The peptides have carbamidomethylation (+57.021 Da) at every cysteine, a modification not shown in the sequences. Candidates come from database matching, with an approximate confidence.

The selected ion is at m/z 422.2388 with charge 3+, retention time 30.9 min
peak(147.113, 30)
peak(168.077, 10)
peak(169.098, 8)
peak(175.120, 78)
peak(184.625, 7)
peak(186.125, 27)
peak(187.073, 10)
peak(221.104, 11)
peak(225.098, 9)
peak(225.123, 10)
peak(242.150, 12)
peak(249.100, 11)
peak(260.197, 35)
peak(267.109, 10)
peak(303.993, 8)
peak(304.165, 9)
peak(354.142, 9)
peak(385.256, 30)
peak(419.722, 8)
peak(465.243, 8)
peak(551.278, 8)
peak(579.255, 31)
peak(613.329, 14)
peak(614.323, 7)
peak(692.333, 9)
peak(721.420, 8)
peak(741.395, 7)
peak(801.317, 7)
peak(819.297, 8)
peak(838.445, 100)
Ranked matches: {"LQGKPQSHELK": 0.99}
PTMs: none | Formula: C55H93N17O17 | Precursor mass error: +0.8 ppm | Explained intensity: 61% | Backbone bonds with an ion: 6 of 10 | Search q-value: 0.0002 | Neutral mass: 1263.695 Da | Order not shown by the fragments: L1-Q2, G3-K4, S7-E9
Peak annotations: 838.445 y7, 260.197 y2, 579.255 internal PQSHE, 147.113 y1, 186.125 internal GK, 613.329 y5, 242.150 b2, 249.100 internal HE-H2O, 225.123 b2-NH3, 267.109 internal HE, 354.142 internal SHE, 225.098 internal SH, 692.333 internal PQSHEL, 419.722 y7++, 551.278 b10-NH3++, 741.395 y6

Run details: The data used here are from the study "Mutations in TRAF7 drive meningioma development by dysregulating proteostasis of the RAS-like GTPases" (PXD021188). Sample organism: Homo sapiens. The study asks how loss of the E3 ubiquitin ligase TRAF7, mutated in meningioma, rewires the proteome of primary meningeal cells. These shotgun proteome runs likely compare TRAF7 knockdown (shTRAF7) with GFP control knockdown (shGFP), in triplicate. Sample conditions: material: primary meningeal cells; extract: tryptic digest, total proteome. The protease here was trypsin. Measurements were performed with Q Exactive HF as the instrument.